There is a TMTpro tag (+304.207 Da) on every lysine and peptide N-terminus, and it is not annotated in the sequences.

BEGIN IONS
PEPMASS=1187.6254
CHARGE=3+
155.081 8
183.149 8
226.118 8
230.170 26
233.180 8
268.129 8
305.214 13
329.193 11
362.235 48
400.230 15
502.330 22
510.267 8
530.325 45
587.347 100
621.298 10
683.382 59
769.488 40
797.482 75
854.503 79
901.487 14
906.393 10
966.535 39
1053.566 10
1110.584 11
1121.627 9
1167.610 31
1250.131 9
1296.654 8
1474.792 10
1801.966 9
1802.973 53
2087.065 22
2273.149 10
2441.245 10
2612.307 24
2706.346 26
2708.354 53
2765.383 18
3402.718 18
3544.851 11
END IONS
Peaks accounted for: no assignments
Sequence: no peptide assigned

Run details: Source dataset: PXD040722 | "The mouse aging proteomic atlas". Sample species: Mus musculus. Proteolytic enzyme: trypsin. Instrument of acquisition: Orbitrap Fusion Lumos.